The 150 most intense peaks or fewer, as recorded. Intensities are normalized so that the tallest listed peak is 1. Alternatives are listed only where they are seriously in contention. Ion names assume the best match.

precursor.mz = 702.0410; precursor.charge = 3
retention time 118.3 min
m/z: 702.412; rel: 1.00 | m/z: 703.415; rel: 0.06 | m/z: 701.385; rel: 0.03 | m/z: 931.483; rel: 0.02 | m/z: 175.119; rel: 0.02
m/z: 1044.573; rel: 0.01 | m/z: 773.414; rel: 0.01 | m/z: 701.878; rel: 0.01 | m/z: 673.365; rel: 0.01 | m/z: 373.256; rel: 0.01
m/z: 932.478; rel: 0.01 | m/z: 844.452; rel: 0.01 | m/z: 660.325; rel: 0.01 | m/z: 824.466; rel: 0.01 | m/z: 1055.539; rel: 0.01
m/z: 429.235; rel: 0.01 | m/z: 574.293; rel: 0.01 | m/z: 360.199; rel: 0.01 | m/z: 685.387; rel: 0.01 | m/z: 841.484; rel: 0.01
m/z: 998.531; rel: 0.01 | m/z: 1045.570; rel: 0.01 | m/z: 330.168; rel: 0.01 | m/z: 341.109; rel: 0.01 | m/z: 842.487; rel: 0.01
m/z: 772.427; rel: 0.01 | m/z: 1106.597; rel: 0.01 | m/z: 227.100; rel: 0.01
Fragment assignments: 175.12 y1+; 330.17 LES internal; 360.20 y3+; 574.29 y5+; 673.37 y6+; 772.43 y7+; 824.47 b7+; 998.53 y9+; 1055.54 y10+; 1106.60 b10+
First choice: QRPLLESPQGPEVVVDGQR (prob. 0.90)
Chemical formula: C90H150N28O30
Monoisotopic mass: 2103.1073 Da
Explained intensity: 5%
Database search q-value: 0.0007
From protein: 8-amino-7-oxononanoate synthase (bioF, Q88QX1)
Residues: 20-38
Taxon: Pseudomonas putida
Residues the ladder does not order: Q1-S7, P8-Q9, P11-E12, V15-D16, G17-Q18

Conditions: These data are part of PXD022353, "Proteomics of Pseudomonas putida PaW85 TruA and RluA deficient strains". Origin (species): Pseudomonas putida KT2440. Conditions of this sample: strain: PaW85 (KT2440 isogenic); material: whole cells; genotype: wild type; medium: M9 glucose + casamino acids; time: mid-log phase. The digestion used trypsin. Instrument for these spectra: LTQ Orbitrap XL.